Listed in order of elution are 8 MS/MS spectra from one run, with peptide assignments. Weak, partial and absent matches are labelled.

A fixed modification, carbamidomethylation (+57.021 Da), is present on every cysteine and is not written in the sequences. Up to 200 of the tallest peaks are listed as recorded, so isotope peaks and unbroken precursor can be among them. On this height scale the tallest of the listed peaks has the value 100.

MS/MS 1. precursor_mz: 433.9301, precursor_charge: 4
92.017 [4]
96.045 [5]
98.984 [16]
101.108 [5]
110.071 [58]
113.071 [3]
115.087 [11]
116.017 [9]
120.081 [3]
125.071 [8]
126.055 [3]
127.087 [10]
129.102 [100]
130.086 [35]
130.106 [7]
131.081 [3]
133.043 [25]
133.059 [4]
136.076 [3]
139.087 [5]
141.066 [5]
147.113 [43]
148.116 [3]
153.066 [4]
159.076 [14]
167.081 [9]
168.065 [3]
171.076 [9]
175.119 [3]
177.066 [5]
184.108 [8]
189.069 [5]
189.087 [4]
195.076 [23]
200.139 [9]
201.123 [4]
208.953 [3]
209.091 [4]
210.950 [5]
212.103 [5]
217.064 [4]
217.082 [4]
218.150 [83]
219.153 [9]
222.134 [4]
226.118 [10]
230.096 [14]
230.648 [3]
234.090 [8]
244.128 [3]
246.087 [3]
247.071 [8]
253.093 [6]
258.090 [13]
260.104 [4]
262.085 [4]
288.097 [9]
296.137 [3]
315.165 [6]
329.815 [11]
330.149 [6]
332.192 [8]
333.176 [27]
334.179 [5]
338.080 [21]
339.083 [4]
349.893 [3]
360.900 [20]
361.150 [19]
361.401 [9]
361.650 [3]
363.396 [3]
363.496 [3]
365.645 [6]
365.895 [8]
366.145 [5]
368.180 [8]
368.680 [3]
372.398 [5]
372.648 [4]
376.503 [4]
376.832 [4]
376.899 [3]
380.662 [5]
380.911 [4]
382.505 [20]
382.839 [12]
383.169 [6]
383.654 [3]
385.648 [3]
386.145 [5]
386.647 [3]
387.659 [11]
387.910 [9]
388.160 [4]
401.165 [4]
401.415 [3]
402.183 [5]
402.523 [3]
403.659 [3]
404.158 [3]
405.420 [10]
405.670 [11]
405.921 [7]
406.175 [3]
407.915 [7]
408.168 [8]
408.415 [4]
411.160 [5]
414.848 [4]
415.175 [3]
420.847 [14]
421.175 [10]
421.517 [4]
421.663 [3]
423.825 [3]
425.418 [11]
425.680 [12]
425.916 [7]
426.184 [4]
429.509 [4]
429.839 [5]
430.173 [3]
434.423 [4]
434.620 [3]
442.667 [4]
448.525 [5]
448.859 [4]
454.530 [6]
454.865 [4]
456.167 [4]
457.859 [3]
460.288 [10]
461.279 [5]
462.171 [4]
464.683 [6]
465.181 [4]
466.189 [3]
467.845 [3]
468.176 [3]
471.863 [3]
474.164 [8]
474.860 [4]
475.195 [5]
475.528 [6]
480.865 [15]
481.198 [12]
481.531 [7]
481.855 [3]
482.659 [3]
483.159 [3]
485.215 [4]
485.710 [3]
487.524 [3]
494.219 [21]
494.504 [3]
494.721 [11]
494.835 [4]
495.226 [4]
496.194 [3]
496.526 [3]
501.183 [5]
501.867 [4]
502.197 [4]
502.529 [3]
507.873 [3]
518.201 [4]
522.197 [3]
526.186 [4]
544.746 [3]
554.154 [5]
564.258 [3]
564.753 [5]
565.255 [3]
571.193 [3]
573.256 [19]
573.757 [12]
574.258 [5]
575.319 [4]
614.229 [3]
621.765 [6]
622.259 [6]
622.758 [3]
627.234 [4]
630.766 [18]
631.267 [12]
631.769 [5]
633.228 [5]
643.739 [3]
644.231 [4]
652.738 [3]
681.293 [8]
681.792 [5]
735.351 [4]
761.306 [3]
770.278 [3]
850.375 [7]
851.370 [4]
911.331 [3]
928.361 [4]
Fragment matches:
mz,ion
147.113,y1
218.150,y2
333.176,y3
575.319,y5
735.351,y6
368.180,y6²⁺
850.375,y7
494.219,y8²⁺
329.815,y8³⁺
544.746,y9²⁺
363.496,y9³⁺
573.256,y10²⁺
382.505,y10³⁺
630.766,y11²⁺
420.847,y11³⁺
681.293,y12²⁺
454.530,y12³⁺
761.306,y13²⁺
507.873,y13³⁺
405.420,y14⁴⁺
212.103,b2
129.102,y1-H2O
130.086,y1-NH3
200.139,y2-H2O
201.123,y2-NH3
315.165,y3-H2O
485.215,y8-H2O²⁺
485.710,y8-NH3²⁺
621.765,y11-H2O²⁺
622.259,y11-NH3²⁺
195.076,b2-NH3
184.108,a2
296.137,internal-GTH
411.160,internal-DGTH
474.164,internal-PCTD
518.201,internal-DCNK
101.108,imm(K)
110.071,imm(H)
133.043,imm(C(cam))
130.106,y1-H2O isotope
148.116,y1 isotope
219.153,y2 isotope
330.149,y8³⁺ isotope
334.179,y3 isotope
368.680,y6²⁺ isotope
382.839,y10³⁺ isotope
383.169,y10³⁺ 2nd isotope
405.670,y14⁴⁺ isotope
405.921,y14⁴⁺ 2nd isotope
406.175,y14⁴⁺ 3rd isotope
454.865,y12³⁺ isotope
494.721,y8²⁺ isotope
495.226,y8²⁺ 2nd isotope
573.757,y10²⁺ isotope
574.258,y10²⁺ 2nd isotope
622.758,y11-NH3²⁺ isotope
631.267,y11²⁺ isotope
631.769,y11²⁺ 2nd isotope
681.792,y12²⁺ isotope
Best match: NPCTDGTHDCNKN(+0.98)AK
Confidence: 0.50
Next best: NPCTDGTHDCN(+0.98)KNAK - 0.50
Protein's organism: Homo sapiens

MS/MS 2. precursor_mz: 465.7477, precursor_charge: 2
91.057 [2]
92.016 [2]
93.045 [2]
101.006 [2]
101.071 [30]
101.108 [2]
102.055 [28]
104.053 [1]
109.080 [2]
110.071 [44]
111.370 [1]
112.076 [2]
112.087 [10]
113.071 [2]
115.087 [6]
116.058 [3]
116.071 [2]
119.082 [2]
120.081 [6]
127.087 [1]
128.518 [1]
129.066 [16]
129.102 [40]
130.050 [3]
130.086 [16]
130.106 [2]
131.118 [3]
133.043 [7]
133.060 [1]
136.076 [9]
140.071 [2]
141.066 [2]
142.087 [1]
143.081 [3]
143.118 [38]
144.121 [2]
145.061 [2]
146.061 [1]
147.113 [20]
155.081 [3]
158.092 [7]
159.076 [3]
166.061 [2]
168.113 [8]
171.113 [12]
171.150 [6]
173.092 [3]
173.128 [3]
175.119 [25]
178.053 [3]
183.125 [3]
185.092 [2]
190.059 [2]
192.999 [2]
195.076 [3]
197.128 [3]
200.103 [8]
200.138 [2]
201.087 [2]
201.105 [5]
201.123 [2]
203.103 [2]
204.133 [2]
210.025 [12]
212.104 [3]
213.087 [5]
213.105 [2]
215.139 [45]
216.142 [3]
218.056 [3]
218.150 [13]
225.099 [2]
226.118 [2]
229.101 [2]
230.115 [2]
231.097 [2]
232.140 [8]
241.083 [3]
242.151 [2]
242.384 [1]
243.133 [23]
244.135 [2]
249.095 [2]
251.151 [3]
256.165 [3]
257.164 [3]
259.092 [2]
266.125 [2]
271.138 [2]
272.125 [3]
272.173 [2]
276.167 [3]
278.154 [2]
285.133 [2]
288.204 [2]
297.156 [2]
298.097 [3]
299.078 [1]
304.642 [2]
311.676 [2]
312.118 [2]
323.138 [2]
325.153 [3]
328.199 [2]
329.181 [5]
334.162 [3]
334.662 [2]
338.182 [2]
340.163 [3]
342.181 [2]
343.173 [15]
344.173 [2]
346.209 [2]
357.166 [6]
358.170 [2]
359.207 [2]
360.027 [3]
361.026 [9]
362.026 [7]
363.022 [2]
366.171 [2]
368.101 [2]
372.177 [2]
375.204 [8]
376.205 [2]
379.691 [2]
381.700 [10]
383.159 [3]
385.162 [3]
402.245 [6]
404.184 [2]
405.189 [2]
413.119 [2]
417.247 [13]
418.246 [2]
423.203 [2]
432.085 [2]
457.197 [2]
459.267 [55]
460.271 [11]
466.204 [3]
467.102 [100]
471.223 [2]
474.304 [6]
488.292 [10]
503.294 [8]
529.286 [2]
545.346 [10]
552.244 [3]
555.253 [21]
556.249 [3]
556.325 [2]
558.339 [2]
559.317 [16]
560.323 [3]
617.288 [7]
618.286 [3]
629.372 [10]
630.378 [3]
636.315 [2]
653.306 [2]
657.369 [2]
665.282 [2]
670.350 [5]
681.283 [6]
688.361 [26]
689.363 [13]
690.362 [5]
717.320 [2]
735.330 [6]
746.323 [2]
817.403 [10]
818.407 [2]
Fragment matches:
mz,ion
147.113,y1
218.150,y2
346.209,y3
417.247,y4
559.317,y6
688.361,y7
817.403,y8
243.133,b2
372.177,b3
129.102,y1-H2O
130.086,y1-NH3
200.138,y2-H2O
201.123,y2-NH3
328.199,y3-H2O
329.181,y3-NH3
670.350,y7-H2O
215.139,a2
271.138,internal-AAQ
272.125,internal-EAA
101.071,imm(Q)
101.108,imm(K)
102.055,imm(E)
130.106,y1-H2O isotope
216.142,a2 isotope
244.135,b2 isotope
418.246,y4 isotope
560.323,y6 isotope
689.363,y7 isotope
690.362,y7 2nd isotope
818.407,y8 isotope
Best match: LQ(+0.98)EAAAQAK
Confidence: 0.99
Next best: nothing close
Calculated monoisotopic mass: 929.4818 Da
Precursor error: -1.0 ppm
Explained intensity: 31%
Backbone bonds with an ion: 7 of 8
Protein's organism: Homo sapiens

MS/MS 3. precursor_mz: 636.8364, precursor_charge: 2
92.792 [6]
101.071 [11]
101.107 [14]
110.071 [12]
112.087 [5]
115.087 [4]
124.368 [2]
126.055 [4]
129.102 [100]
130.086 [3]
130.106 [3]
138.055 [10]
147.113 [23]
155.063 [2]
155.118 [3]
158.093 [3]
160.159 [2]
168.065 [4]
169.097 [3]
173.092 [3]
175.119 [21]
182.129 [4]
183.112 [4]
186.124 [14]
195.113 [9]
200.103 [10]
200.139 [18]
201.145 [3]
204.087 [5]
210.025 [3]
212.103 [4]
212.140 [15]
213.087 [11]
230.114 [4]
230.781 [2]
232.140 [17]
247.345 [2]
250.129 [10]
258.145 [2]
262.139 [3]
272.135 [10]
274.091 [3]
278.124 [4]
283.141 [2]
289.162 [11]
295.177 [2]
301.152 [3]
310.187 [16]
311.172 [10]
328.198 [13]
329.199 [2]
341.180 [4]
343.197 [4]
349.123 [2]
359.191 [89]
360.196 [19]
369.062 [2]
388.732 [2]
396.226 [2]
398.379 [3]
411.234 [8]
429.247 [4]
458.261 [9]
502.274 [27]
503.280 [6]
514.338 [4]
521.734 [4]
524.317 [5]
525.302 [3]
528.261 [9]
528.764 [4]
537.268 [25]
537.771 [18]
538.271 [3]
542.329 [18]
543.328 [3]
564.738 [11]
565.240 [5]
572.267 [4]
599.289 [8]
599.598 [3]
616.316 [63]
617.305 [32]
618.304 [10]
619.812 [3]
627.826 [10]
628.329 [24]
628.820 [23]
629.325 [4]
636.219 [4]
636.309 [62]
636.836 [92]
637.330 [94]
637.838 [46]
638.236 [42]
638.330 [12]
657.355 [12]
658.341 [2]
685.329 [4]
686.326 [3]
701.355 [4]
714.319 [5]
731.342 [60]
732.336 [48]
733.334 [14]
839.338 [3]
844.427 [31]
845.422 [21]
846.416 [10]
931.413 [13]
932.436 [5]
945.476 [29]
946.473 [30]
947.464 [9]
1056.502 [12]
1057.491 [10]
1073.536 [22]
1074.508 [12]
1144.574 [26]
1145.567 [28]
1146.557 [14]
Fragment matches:
mz,ion
175.119,y1
289.162,y2
502.274,y4
616.316,y5
731.342,y6
844.427,y7
945.476,y8
1073.536,y9
537.268,y9²⁺
1144.574,y10
200.139,b2
328.198,b3
429.247,b4
542.329,b5
657.355,b6
158.093,y1-NH3
272.135,y2-NH3
599.289,y5-NH3
714.319,y6-NH3
1056.502,y9-NH3
528.261,y9-H2O²⁺
182.129,b2-H2O
183.112,b2-NH3
310.187,b3-H2O
311.172,b3-NH3
411.234,b4-H2O
524.317,b5-H2O
525.302,b5-NH3
101.107,a1
514.338,a5
627.826,prec-H2O²⁺
628.329,prec-NH3²⁺
636.836,prec²⁺
200.103,internal-AQ
212.103,internal-QT-H2O
230.114,internal-QT
283.141,internal-AQT-H2O
301.152,internal-AQT
343.197,internal-QTL
101.071,imm(Q)
112.087,imm(R-NH3)
201.145,b2 isotope
329.199,b3 isotope
503.280,y4 isotope
528.764,y9-H2O²⁺ isotope
537.771,y9²⁺ isotope
538.271,y9²⁺ 2nd isotope
543.328,b5 isotope
946.473,y8 isotope
Best match: KAQTLN(+0.98)NNVNR
Confidence: 0.99
Next best: nothing close
Calculated monoisotopic mass: 1271.6582 Da
Precursor error: +0.0 ppm
Explained intensity: 43%
Backbone bonds with an ion: 9 of 10
Protein's organism: Homo sapiens

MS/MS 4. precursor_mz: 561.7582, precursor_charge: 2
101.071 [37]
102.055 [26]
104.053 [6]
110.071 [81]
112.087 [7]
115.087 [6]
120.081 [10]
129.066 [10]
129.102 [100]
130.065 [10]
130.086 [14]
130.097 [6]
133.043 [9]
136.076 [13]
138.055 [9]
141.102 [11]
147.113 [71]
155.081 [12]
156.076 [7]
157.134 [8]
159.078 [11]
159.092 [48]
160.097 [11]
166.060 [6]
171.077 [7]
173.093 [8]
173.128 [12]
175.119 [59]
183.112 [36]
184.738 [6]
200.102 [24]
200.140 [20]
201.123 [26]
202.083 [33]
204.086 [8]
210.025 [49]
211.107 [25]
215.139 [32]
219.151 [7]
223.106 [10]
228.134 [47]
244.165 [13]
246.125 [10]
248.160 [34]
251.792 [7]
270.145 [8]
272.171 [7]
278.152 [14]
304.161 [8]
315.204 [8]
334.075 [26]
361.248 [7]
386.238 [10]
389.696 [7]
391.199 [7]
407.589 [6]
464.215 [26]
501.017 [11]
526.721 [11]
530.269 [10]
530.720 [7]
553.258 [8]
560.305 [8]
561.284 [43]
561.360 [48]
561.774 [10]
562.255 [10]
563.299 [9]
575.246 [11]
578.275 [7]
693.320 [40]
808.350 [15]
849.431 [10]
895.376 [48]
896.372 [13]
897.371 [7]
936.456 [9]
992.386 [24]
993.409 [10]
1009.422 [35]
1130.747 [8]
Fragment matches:
mz,ion
147.113,y1
278.152,y2
464.215,y4
693.320,y6
808.350,y7
895.376,y8
1009.422,y9
228.134,b2
129.102,y1-H2O
130.086,y1-NH3
575.246,y5-NH3
992.386,y9-NH3
211.107,b2-NH3
200.140,a2
101.071,imm(Q)
102.055,imm(E)
104.053,imm(M)
896.372,y8 isotope
897.371,y8 2nd isotope
Best match: LNSN(+0.98)TQGEMK
Confidence: 0.98
Next best: nothing close
Calculated monoisotopic mass: 1121.5023 Da
Precursor error: -0.4 ppm
Explained intensity: 37%
Backbone bonds with an ion: 7 of 9
Protein's organism: Homo sapiens

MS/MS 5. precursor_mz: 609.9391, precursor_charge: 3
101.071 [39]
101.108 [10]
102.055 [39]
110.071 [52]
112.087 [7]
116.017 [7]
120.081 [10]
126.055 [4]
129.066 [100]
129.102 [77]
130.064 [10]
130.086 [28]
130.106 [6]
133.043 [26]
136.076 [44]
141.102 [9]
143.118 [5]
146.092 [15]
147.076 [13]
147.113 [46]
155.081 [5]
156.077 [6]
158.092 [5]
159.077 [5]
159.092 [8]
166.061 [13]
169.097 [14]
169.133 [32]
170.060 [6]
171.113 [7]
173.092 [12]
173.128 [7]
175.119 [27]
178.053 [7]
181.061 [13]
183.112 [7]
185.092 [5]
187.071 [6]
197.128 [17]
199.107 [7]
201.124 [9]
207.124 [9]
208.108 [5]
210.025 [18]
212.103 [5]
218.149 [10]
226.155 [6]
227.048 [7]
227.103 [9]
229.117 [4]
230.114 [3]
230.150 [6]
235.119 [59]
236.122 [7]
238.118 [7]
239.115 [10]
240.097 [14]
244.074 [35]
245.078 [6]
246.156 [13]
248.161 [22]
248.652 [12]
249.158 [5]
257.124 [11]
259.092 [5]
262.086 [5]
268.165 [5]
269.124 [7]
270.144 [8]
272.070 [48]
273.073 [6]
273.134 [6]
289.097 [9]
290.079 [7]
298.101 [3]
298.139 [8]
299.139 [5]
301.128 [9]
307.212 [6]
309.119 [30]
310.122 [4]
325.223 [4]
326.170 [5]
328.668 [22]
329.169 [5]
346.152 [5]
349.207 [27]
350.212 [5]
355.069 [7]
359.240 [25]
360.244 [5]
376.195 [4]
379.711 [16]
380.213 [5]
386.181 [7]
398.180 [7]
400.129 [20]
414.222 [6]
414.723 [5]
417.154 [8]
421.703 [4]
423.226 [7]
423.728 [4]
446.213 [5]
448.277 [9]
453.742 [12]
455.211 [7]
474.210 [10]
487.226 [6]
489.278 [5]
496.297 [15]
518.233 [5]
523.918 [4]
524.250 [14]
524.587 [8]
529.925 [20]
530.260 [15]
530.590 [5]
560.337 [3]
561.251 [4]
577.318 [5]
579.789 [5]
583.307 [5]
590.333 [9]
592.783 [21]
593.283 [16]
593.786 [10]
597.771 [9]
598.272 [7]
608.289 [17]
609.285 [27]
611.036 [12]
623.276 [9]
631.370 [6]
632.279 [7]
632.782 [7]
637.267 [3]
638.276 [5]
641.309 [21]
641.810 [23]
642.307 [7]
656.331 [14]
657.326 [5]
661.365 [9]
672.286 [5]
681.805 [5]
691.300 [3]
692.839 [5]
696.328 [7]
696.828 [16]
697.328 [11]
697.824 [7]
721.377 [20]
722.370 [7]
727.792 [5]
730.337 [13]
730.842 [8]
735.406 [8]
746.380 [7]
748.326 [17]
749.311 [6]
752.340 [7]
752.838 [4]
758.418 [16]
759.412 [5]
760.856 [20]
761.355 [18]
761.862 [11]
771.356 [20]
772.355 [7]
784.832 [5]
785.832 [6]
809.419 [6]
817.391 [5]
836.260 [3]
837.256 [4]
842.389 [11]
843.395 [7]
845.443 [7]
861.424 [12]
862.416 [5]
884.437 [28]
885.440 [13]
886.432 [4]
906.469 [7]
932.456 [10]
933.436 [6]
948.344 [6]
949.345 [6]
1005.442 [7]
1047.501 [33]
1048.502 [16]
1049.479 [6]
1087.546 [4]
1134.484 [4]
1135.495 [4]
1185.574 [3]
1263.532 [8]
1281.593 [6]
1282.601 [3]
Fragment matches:
mz,ion
147.113,y1
248.161,y2
349.207,y3
448.277,y4
577.318,y5
721.377,y7
884.437,y8
1047.501,y9
524.250,y9²⁺
592.783,y10²⁺
641.309,y11²⁺
290.079,b2
129.102,y1-H2O
130.086,y1-NH3
230.150,y2-H2O
696.328,y12-H2O²⁺
696.828,y12-NH3²⁺
760.856,y13-NH3²⁺
272.070,b2-H2O
400.129,b3-H2O
102.055,a1
262.086,a2
398.180,internal-PHY
417.154,internal-CQQ
101.071,imm(Q)
101.108,imm(K)
110.071,imm(H)
133.043,imm(C(cam))
136.076,imm(Y)
130.106,y1-H2O isotope
273.073,b2-H2O isotope
350.212,y3 isotope
593.283,y10²⁺ isotope
593.786,y10²⁺ 2nd isotope
641.810,y11²⁺ isotope
642.307,y11²⁺ 2nd isotope
697.328,y12-NH3²⁺ isotope
697.824,y12-NH3²⁺ 2nd isotope
761.355,y13-NH3²⁺ isotope
761.862,y13-NH3²⁺ 2nd isotope
885.440,y8 isotope
1048.502,y9 isotope
Best match: ECQQPHYYGSEVTTK selected as M+1
Confidence: 0.90
Next best: nothing close
Calculated monoisotopic mass: 1825.7941 Da
Explained intensity: 37%
Backbone bonds with an ion: 11 of 14
Protein's organism: Homo sapiens

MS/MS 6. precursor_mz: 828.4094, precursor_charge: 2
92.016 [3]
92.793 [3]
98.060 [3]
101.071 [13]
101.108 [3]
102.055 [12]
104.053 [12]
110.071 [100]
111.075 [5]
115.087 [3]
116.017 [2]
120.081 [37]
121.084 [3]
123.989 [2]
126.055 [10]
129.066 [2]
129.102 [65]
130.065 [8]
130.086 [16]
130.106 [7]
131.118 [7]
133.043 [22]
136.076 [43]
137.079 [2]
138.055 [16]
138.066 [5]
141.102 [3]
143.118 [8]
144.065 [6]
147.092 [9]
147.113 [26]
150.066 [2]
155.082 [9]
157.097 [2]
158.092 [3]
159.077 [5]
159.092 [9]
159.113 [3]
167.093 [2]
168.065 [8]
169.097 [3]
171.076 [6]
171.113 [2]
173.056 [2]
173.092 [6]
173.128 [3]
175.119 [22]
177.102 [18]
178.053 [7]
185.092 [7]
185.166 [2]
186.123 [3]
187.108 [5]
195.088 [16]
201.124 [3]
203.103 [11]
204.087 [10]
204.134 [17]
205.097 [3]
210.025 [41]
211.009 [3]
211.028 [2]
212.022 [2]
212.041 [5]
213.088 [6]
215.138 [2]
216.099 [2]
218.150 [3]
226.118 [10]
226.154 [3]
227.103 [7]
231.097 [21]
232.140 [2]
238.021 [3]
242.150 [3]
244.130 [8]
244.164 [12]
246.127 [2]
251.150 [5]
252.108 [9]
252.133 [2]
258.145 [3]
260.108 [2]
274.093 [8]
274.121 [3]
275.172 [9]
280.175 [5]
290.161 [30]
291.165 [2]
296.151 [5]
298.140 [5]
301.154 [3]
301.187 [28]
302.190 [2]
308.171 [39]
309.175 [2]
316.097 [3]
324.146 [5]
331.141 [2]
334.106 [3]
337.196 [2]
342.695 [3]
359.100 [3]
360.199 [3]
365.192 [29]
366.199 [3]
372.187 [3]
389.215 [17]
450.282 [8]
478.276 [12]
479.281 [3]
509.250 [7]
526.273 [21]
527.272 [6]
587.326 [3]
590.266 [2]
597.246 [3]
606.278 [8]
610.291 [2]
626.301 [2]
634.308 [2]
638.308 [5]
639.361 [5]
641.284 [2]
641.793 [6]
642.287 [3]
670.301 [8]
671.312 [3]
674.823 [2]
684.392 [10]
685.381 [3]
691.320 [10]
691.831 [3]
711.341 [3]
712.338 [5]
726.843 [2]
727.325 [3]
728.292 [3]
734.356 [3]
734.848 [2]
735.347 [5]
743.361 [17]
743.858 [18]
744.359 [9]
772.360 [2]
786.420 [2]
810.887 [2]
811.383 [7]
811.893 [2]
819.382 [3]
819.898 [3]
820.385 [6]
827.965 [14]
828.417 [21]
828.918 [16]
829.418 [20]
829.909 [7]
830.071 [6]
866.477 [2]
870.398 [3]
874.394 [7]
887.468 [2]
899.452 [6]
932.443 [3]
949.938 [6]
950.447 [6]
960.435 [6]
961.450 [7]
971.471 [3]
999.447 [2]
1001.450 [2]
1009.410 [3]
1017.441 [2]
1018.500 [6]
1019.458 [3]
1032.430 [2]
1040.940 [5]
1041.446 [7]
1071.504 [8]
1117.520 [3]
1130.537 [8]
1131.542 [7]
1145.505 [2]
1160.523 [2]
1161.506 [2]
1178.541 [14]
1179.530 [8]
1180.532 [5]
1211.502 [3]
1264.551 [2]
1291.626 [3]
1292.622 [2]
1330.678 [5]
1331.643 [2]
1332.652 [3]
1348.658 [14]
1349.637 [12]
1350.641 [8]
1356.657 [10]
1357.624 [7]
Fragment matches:
mz,ion
147.113,y1
204.134,y2
275.172,y3
389.215,y4
526.273,y5
639.361,y6
786.420,y7
887.468,y8
1178.541,y10
1291.626,y11
1348.658,y12
674.823,y12²⁺
743.361,y13²⁺
171.113,b2
308.171,b3
365.192,b4
478.276,b5
638.308,b6
870.398,b8
1130.537,b10
634.308,b11²⁺
691.320,b12²⁺
726.843,b13²⁺
129.102,y1-H2O
130.086,y1-NH3
186.123,y2-H2O
187.108,y2-NH3
258.145,y3-NH3
372.187,y4-NH3
509.250,y5-NH3
1160.523,y10-H2O
1161.506,y10-NH3
734.356,y13-H2O²⁺
734.848,y13-NH3²⁺
290.161,b3-H2O
999.447,b9-H2O
143.118,a2
280.175,a3
337.196,a4
450.282,a5
819.898,prec-NH3²⁺
331.141,internal-GIC
101.108,imm(K)
104.053,imm(M)
110.071,imm(H)
120.081,imm(F)
133.043,imm(C(cam))
111.075,imm(H) isotope
121.084,imm(F) isotope
130.106,y1-H2O isotope
291.165,b3-H2O isotope
309.175,b3 isotope
366.199,b4 isotope
479.281,b5 isotope
527.272,y5 isotope
743.858,y13²⁺ isotope
744.359,y13²⁺ 2nd isotope
1131.542,b10 isotope
1292.622,y11 isotope
Best match: GLHGICMTFLHNAGK
Confidence: 0.99
Next best: nothing close
Calculated monoisotopic mass: 1654.8072 Da
Precursor error: -1.8 ppm
Explained intensity: 43%
Backbone bonds with an ion: 13 of 14
Protein's organism: Homo sapiens

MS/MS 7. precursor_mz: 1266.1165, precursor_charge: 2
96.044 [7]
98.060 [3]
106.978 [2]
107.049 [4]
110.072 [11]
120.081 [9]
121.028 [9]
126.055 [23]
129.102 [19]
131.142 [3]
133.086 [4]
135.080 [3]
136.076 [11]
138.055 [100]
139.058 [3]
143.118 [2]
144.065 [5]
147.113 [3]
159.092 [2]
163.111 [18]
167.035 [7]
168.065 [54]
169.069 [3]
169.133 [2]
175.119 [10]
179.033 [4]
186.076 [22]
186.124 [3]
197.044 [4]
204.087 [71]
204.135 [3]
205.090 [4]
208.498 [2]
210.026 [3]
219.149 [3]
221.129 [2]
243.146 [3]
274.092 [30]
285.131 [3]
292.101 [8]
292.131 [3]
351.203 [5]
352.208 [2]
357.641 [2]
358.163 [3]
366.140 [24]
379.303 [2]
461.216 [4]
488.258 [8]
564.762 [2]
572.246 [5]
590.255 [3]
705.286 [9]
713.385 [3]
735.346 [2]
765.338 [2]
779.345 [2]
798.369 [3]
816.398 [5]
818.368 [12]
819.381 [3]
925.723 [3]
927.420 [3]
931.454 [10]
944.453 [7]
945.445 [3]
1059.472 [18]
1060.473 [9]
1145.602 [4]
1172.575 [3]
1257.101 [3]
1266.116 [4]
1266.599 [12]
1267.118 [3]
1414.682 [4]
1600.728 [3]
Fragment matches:
mz,ion
147.113,y1
204.135,y2
351.203,y3
488.258,y4
816.398,y7
944.453,y8
1059.472,y9
1172.575,y10
1414.682,y12
461.216,b5
590.255,b6
705.286,b7
818.368,b8
931.454,b9
129.102,y1-H2O
186.124,y2-H2O
927.420,y8-NH3
572.246,b6-H2O
1257.101,prec-H2O²⁺
1266.116,prec²⁺
243.146,internal-GGK
358.163,internal-EDL
110.072,imm(H)
120.081,imm(F)
159.092,imm(W)
352.208,y3 isotope
1060.473,y9 isotope
Best match: SMGGKEDLIWELLN(+0.98)QAQEHFGK
Confidence: 0.98
Next best: nothing close
Calculated monoisotopic mass: 2530.2162 Da
Precursor error: +0.9 ppm
Explained intensity: 25%
Backbone bonds with an ion: 14 of 21
Protein's organism: Homo sapiens

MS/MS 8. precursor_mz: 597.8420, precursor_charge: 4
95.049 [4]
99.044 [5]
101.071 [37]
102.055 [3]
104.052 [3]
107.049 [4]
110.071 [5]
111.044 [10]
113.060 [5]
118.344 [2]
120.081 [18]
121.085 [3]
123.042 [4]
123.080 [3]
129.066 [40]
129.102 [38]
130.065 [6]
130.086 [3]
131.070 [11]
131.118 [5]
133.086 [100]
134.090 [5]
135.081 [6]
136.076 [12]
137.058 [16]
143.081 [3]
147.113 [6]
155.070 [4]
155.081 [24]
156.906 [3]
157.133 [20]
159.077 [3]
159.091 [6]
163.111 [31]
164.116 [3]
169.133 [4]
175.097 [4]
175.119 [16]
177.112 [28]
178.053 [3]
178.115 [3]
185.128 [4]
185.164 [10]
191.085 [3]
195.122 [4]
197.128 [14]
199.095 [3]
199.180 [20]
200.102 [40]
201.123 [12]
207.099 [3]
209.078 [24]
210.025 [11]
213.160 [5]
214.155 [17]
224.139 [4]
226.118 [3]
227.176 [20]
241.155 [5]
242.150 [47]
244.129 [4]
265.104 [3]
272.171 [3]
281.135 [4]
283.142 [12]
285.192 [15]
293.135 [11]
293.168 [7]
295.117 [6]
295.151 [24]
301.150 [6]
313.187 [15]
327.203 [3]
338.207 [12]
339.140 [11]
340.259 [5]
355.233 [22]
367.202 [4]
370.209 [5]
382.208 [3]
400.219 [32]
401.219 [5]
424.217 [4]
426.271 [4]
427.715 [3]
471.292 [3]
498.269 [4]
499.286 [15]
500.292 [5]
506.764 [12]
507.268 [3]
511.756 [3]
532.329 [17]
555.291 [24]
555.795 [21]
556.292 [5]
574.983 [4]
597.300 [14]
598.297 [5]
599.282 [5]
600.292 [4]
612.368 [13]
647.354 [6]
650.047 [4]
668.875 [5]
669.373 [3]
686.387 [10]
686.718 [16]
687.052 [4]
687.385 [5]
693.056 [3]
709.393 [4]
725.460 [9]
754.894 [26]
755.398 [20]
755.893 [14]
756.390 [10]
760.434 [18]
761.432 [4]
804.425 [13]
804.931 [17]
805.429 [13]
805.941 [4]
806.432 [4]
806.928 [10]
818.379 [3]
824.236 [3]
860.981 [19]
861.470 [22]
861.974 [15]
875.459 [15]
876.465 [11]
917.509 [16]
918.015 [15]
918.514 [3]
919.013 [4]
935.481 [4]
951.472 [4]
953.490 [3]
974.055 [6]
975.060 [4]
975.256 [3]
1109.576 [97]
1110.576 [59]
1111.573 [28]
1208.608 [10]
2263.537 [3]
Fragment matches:
mz,ion
175.119,y1
532.329,y4
647.354,y5
760.434,y6
875.459,y7
506.764,y8²⁺
1109.576,y9
555.291,y9²⁺
668.875,y11²⁺
754.894,y13²⁺
804.425,y14²⁺
860.981,y15²⁺
917.509,y16²⁺
974.055,y17²⁺
129.066,b2
200.102,b3
313.187,b4
424.217,b5-NH3
101.071,a2
285.192,a4
242.150,internal-GAL
301.150,internal-GDK
340.259,internal-LLL
355.233,internal-LQL
370.209,internal-GALQ
400.219,internal-VGDK
426.271,internal-ALQL
104.052,imm(M)
110.071,imm(H)
401.219,internal-VGDK isotope
507.268,y8²⁺ isotope
555.795,y9²⁺ isotope
556.292,y9²⁺ 2nd isotope
669.373,y11²⁺ isotope
755.398,y13²⁺ isotope
755.893,y13²⁺ 2nd isotope
756.390,y13²⁺ 3rd isotope
761.432,y6 isotope
804.931,y14²⁺ isotope
805.429,y14²⁺ 2nd isotope
876.465,y7 isotope
918.015,y16²⁺ isotope
918.514,y16²⁺ 2nd isotope
919.013,y16²⁺ 3rd isotope
1110.576,y9 isotope
1111.573,y9 2nd isotope
Best match: AGALQLLLVGDKVPHDLDMLLR selected as M+1
Confidence: 0.90
Next best: nothing close
Calculated monoisotopic mass: 2386.3406 Da
Explained intensity: 47%
Backbone bonds with an ion: 16 of 21
Protein's organism: Homo sapiens

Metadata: The biological material was derived from Homo sapiens. The study compares the proteins secreted by human tracheal/bronchial epithelial cells (hBEC) and small airway epithelial cells (hSAEC), with and without RSV infection. It profiles both culture supernatants and isolated exosomes. A workflow set up in telomerase-immortalized cells was then applied to three independently derived primary cultures. Protease for the digest: trypsin. Spectra were acquired by HCD fragmentation.